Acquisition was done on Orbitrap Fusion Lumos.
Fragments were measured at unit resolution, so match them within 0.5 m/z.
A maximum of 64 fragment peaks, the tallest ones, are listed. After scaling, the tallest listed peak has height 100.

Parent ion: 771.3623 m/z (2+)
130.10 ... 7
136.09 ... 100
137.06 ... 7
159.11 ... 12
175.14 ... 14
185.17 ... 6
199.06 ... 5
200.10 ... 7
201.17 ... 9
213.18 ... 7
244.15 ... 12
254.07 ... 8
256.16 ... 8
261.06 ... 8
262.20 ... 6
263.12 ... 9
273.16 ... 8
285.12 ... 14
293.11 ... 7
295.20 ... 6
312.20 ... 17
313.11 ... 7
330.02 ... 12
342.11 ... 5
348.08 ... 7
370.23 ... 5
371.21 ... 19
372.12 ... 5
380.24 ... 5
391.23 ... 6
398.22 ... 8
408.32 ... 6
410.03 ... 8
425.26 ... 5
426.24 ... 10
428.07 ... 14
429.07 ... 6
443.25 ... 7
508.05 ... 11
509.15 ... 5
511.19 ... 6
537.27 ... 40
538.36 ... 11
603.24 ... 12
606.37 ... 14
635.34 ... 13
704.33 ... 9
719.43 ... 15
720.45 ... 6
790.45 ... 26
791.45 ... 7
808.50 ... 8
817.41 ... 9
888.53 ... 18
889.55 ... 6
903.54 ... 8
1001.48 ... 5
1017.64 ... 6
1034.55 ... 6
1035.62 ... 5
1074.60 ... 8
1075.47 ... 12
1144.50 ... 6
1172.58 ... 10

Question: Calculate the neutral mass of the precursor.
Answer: Mass (neutral) 1540.710 Da, computed as (m/z − 1.00728) × 2.

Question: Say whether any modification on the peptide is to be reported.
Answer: Yes, namely phosphorylation on S9 and phosphorylation on S11.

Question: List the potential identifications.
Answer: ASIGNIALS[Phospho]PS[Phospho]PVR
Confidence: 99%
Alternatives: none close

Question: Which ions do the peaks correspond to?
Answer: y1+ 175.14 | y3+ 371.21 | y5+ 635.34 | b2+ 159.11 | b5+ 443.25 | y2-H2O+ 256.16 | y5-H3PO4+ 537.27 | y6-H3PO4+ 704.33 | y7-H3PO4+ 817.41 | y8-H3PO4+ 888.53 | y9-H3PO4+ 1001.48 | y11-H3PO4+ 1172.58 | b3-H2O+ 254.07 | b4-NH3+ 312.20 | b5-H2O+ 425.26 | b5-NH3+ 426.24 | a3+ 244.15 | y3+ isotope 372.12

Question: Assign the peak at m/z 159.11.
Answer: The ion at m/z 159.11 is b2+, corresponding to the first 2 residues (AS), charge 1+.